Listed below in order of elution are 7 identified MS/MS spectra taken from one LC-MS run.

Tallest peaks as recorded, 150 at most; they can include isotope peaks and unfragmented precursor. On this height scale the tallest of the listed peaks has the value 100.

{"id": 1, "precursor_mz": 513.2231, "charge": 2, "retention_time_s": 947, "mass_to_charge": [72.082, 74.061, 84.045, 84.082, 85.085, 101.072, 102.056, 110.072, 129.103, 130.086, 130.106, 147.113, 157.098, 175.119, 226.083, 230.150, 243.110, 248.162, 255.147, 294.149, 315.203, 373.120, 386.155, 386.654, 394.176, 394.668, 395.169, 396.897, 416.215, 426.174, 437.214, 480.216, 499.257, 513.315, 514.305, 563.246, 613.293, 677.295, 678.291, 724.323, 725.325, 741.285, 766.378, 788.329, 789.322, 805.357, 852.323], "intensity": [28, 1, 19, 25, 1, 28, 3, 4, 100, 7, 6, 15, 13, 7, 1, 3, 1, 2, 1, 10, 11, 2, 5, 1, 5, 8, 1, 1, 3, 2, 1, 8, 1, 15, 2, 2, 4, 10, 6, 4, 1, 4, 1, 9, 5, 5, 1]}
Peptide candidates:
1. GVQNM(ox)GEM(ox)K | 99%
Molecular formula: C39H68N12O16S2 | Protein's organism: Leishmania mexicana
Peak annotations:
mz,ion
129.103,a2
101.072,imm. Q
72.082,imm. V
84.082,imm. K-NH3
84.045,imm. E-H2O
147.113,y1
157.098,b2
677.295,y6-CH4SO
294.149,y2
480.216,y4
130.086,y1-NH3
130.106,a2 isotope
805.357,y7-CH4SO
741.285,y6
102.056,imm. E
416.215,y4-CH4SO
230.150,y2-CH4SO
426.174,y7-H2O 2+
563.246,y5-CH4SO
85.085,imm. K-NH3 isotope
243.110,internal QN
852.323,y7-NH3

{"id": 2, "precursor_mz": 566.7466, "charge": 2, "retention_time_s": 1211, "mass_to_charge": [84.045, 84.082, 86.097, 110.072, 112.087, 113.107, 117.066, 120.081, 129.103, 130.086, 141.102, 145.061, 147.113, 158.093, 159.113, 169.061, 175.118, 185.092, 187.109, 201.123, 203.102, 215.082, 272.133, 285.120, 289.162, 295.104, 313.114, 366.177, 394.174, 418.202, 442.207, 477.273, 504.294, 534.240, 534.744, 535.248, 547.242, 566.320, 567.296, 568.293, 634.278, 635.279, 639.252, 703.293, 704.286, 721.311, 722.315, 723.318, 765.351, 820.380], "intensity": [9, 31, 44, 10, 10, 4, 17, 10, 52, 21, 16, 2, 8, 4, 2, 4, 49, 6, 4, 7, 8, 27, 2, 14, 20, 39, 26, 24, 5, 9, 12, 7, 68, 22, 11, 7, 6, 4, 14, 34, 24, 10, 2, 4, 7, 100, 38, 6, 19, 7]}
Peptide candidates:
1. (pyro)-QGGSVSSEENR | 99%
Molecular formula: C43H69N15O21 | Protein's organism: Leishmania mexicana
Peak annotations:
mz,ion
721.311,y6
175.118,y1
295.104,b4-H2O
722.315,y6 isotope
313.114,b4
634.278,y5
289.162,y2
117.066,internal GS-CO
285.120,a4
635.279,y5 isotope
112.087,imm. R-NH3
418.202,y3
84.045,a1
704.286,y6-NH3
820.380,y7
723.318,y6 2nd isotope
547.242,y4
394.174,b5-H2O
703.293,y6-H2O
187.109,internal SV
158.093,y1-NH3
169.061,b2
159.113,internal SV-CO
145.061,internal GS
272.133,y2-NH3

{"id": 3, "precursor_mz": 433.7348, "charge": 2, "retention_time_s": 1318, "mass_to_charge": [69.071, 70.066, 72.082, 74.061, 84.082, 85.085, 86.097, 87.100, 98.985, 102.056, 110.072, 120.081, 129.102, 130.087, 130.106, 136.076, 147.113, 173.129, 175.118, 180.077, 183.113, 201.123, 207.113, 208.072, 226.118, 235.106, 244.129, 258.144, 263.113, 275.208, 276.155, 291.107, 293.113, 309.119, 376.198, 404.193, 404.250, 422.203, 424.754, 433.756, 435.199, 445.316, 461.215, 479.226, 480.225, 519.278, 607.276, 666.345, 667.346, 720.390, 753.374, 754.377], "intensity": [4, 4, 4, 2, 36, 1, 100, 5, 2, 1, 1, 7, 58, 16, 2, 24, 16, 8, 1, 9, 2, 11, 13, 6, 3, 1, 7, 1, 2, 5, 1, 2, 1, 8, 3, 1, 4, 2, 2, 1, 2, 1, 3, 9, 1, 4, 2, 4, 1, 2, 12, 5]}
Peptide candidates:
1. ISFDKEK | 98%
Molecular formula: C39H63N9O13 | Protein's organism: Leishmania mexicana
Peak annotations:
mz,ion
86.097,imm. L/I
129.102,y1-H2O
84.082,imm. K-NH3
147.113,y1
130.087,y1-NH3
207.113,internal SF-CO
753.374,y6
201.123,b2
173.129,a2
120.081,imm. F
244.129,internal DK
87.100,imm. L/I isotope
754.377,y6 isotope
404.250,y3
666.345,y5
519.278,y4
130.106,y1-H2O isotope
183.113,b2-H2O
235.106,internal SF
667.346,y5 isotope
276.155,y2
258.144,y2-H2O
102.056,imm. E
85.085,imm. K-NH3 isotope

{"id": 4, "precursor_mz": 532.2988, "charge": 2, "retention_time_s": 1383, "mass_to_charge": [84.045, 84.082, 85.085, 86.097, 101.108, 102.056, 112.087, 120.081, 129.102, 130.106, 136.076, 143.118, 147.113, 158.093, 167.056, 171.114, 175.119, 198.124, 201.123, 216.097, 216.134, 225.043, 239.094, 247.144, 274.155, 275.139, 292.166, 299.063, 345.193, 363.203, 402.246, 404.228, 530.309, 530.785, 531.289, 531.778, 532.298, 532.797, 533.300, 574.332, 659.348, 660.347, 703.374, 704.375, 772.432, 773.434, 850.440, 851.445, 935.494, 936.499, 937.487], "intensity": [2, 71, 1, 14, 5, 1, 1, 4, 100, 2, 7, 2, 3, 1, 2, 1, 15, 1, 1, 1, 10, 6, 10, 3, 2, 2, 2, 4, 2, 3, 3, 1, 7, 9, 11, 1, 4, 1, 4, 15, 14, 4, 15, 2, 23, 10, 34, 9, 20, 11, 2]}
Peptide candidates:
1. KYIEQGGLR | 99%
Molecular formula: C47H78N14O14 | Protein's organism: Leishmania mexicana
Peak annotations:
mz,ion
84.082,imm. K-NH3
772.432,y7
935.494,y8
175.119,y1
659.348,y6
86.097,imm. L/I
936.499,y8 isotope
773.434,y7 isotope
530.309,y5
136.076,imm. Y
101.108,a1
660.347,y6 isotope
532.298,precursor 2+
402.246,y4
292.166,b2
275.139,b2-NH3
274.155,b2-H2O
84.045,imm. E-H2O
158.093,y1-NH3
85.085,imm. K-NH3 isotope
112.087,imm. R-NH3
532.797,precursor 2+ isotope
102.056,imm. E

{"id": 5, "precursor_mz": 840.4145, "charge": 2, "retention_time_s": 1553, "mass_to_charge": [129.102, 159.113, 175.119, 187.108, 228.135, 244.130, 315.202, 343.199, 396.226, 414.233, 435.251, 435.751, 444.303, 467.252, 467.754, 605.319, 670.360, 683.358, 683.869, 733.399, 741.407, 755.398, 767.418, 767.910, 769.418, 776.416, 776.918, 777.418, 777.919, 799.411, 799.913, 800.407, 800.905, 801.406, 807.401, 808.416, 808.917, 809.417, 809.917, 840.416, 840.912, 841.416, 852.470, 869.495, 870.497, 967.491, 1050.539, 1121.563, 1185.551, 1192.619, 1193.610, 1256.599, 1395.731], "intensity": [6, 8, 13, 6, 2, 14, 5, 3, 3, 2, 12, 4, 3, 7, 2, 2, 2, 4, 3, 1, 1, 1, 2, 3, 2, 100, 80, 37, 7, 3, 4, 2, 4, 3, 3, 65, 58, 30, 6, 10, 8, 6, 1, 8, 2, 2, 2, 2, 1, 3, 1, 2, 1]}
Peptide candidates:
1. SVGVAAM(ox)DM(ox)VNEIRR | 99%
Molecular formula: C67H118N22O24S2 | Protein's organism: Leishmania mexicana
Peak annotations:
mz,ion
808.416,precursor-CH4SO 2+
808.917,precursor-CH4SO 2+ isotope
809.417,precursor-CH4SO 2+ 2nd isotope
244.130,b3
175.119,y1
435.251,y7-CH4SO 2+
840.416,precursor 2+
869.495,y7-CH4SO
840.912,precursor 2+ isotope
159.113,a2
467.252,y7 2+
809.917,precursor-CH4SO 2+ 3rd isotope
841.416,precursor 2+ 2nd isotope
187.108,b2
315.202,a4
435.751,y7-CH4SO 2+ isotope
444.303,y3
343.199,b4
396.226,b5-H2O
228.135,internal GVA
769.418,y6-NH3
670.360,y5-NH3
414.233,b5
467.754,y7 2+ isotope
870.497,y7-CH4SO isotope

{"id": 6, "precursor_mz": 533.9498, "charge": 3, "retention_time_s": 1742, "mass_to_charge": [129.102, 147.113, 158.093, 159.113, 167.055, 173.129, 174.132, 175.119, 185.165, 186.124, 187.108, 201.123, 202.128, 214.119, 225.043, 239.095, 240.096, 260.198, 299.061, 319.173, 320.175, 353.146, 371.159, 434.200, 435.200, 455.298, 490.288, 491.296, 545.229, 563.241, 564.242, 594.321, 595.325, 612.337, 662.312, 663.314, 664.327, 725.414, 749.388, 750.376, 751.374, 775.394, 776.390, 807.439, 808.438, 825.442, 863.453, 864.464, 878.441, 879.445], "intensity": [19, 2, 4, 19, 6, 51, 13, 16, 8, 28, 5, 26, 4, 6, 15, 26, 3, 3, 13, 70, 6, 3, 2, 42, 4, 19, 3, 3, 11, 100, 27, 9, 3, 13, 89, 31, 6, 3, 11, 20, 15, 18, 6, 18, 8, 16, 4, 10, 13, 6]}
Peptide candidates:
1. NVKLPDGTLVEDGSR | 99%
Molecular formula: C67H114N20O25 | Protein's organism: Leishmania mexicana
Peak annotations:
mz,ion
563.241,y5
662.312,y6
319.173,y3
434.200,y4
663.314,y6 isotope
186.124,a2
564.242,y5 isotope
455.298,b4
775.394,y7
807.439,b8-H2O
175.119,y1
825.442,b8
545.229,y5-H2O
808.438,b8-H2O isotope
320.175,y3 isotope
214.119,b2
435.200,y4 isotope
158.093,y1-NH3
371.159,internal PDGT

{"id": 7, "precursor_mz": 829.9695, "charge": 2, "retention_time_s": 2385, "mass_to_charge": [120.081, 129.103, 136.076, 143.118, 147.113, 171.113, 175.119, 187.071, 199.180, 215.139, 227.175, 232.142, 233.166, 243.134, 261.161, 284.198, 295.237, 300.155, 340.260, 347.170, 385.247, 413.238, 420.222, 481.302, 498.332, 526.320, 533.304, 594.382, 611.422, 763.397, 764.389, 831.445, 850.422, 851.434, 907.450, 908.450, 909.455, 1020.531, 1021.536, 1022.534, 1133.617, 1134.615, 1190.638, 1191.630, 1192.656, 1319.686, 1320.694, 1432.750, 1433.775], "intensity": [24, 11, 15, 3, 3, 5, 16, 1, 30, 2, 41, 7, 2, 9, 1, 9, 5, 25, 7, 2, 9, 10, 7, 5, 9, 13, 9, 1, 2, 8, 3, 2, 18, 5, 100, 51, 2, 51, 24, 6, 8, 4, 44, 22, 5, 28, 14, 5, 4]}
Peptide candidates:
1. LLLEGLLGSTELSASR | 99%
Molecular formula: C72H127N19O25 | Protein's organism: Leishmania mexicana
Peak annotations:
mz,ion
907.450,y9
1020.531,y10
908.450,y9 isotope
1190.638,y12
227.175,b2
199.180,a2
1319.686,y13
300.155,internal LEG
1021.536,y10 isotope
850.422,y8
175.119,y1
1320.694,y13 isotope
526.320,b5
413.238,internal LLEG
284.198,internal GLL
243.134,internal LE
498.332,a5
533.304,y5
763.397,y7
1133.617,y11
420.222,y4
340.260,b3
1022.534,y10 2nd isotope
171.113,internal GL
1432.750,y14
1134.615,y11 isotope
143.118,internal GL-CO
215.139,internal LE-CO
909.455,y9 2nd isotope
187.071,internal EG

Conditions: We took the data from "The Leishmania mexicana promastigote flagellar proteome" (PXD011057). Sample: Leishmania mexicana MHOM/GT/2001/U1103. Sample conditions: run type: fraction series; time: promastigote stage; material: deflagellated cell bodies; extract: detergent-soluble (1% octylglucoside supernatant); fraction: gel slice 3. Protein cleavage by trypsin. MS instrument: Q Exactive.